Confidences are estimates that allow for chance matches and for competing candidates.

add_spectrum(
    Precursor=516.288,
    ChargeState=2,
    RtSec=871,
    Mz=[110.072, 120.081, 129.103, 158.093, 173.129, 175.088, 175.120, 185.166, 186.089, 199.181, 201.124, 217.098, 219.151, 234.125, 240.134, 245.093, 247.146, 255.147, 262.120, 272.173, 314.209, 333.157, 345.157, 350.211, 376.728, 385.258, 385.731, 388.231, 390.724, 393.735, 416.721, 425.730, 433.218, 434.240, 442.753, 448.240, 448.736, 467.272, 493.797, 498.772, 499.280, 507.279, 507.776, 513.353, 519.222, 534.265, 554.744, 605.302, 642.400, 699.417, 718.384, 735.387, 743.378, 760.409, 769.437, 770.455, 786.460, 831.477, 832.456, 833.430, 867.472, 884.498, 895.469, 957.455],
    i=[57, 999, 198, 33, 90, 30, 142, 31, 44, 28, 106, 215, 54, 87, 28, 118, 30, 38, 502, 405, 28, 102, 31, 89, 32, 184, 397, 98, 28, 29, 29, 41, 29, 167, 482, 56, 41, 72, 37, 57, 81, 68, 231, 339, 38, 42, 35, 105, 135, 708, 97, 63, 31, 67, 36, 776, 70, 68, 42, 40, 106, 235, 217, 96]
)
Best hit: FNANSLIPR (prob. 0.75); or other (prob. 0.25)
Neutral mass: 1030.561 Da
Labelled peaks: 120.08 (immonium F), 770.46 (y7), 699.42 (y6), 262.12 (b2), 442.75 (y8^2+), 272.17 (y2), 385.73 (y7^2+), 884.50 (y8), 507.78 (precursor-17^2+), 385.26 (y3), 434.24 (y8-17^2+), 175.12 (y1), 245.09 (b2-17), 867.47 (y8-17), 201.12 (SL internal), 333.16 (b3), 173.13 (SL-28 internal), 350.21 (y6^2+), 234.13 (a2), 507.28 (precursor-18^2+), 760.41 (b7), 186.09 (NA internal), 255.15 (y2-17), 158.09 (y1-17), 376.73 (y7-18^2+), 743.38 (b7-17), 314.21 (SLI internal)

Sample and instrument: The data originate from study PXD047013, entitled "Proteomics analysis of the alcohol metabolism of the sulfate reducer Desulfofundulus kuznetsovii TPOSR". Organism of origin: Desulfofundulus sp. TPOSR. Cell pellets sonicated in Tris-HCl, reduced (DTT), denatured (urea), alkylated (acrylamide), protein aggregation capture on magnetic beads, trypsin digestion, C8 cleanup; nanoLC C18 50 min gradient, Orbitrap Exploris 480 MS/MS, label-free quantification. Sample conditions: strain: TPOSR (DSM 110707); genome: GCF_011393055.1; material: cells; treatment: lactate (20 mM) as electron donor; time: mid-exponential phase. The protein sample was treated with trypsin for digestion. The instrument was Orbitrap Exploris 480, and the fragmentation method was HCD.